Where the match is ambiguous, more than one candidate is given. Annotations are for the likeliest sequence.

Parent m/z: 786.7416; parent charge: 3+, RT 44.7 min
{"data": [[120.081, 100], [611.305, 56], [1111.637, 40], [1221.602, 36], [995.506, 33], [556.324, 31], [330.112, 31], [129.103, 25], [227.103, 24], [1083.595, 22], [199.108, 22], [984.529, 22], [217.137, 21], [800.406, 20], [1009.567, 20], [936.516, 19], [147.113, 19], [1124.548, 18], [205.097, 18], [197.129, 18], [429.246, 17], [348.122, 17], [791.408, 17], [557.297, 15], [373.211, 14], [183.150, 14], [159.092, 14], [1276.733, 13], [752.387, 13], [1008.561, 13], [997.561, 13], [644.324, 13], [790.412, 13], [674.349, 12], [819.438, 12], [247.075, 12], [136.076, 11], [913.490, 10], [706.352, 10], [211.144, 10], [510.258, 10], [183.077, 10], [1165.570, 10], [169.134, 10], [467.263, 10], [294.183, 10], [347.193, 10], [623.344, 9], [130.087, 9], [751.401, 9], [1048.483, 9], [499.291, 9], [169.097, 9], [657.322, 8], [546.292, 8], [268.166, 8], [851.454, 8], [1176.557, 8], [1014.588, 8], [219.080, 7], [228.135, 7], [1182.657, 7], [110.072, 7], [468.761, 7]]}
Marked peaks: 110.072 -> imm H | 120.081 -> imm F | 129.103 -> y1-H2O | 130.087 -> y1-NH3 | 147.113 -> y1 | 373.211 -> y3 | 557.297 -> y5 | 644.324 -> y6 | 800.406 -> b7 | 913.490 -> b8 | 984.529 -> b9 | 1048.483 -> y9 | 1083.595 -> b10 | 1176.557 -> y10 | 1182.657 -> b11
Candidate sequences:
  (-17.03)-QVIHPNQIAVVQEQFSPSPEK (confidence 99%)
Modified residues: cyclisation to pyroglutamate on the N-terminus
Calculated mass: 2357.2016 Da
Intensity explained: 28%
Backbone bonds with an ion: 10 of 20
Likely also present: FGFPEGSVELYAEK, 2+, precursor 786.88. Ions: 205.097 -> b2 | 347.193 -> y3 | 510.258 -> y4 | 623.344 -> y5 | 752.387 -> y6 | 851.454 -> y7 | 995.506 -> y9 | 1124.548 -> y10 | 1221.602 -> y11

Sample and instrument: The sample was prepared from Homo sapiens. Recorded for this sample: strain: HEK293T; material: cells; treatment: bait: NME4. Cleaved with trypsin. Mass spectrometer Q Exactive HF, fragmentation HCD.